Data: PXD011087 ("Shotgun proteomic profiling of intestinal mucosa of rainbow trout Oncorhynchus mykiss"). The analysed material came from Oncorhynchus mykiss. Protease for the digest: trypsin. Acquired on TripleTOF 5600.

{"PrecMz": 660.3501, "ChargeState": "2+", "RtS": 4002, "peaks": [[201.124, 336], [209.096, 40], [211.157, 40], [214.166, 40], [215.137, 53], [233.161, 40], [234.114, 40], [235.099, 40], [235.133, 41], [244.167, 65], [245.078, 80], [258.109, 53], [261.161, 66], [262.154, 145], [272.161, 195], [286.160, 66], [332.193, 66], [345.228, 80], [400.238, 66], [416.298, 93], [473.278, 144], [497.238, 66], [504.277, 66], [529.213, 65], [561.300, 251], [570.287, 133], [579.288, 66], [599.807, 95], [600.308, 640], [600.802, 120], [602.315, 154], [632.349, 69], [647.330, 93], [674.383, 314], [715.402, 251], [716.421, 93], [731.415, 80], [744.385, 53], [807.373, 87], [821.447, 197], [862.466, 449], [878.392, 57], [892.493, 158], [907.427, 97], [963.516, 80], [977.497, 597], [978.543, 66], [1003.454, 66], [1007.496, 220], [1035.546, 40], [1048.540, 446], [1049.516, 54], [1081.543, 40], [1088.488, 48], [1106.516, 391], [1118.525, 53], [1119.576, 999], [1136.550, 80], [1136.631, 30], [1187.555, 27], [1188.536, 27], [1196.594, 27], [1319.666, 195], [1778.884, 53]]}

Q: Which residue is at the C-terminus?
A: R (arginine).

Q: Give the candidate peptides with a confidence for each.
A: SIAADFLEQGIR, 0.99

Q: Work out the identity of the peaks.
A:
  1119.576 y10
  977.497 y8
  862.466 y7
  1048.540 y9
  201.124 b2
  715.402 y6
  272.161 b3
  602.315 y5
  473.278 y4
  345.228 y3
  244.167 a3
  258.109 int EQ

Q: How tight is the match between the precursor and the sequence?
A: Calculated m/z: 660.3513; error: -1.9 ppm.

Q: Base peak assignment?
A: m/z: 1119.576 | Ion: y10 | Description: the last 10 residues (AADFLEQGIR), charge 1+

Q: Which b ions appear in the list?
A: b2 and b3.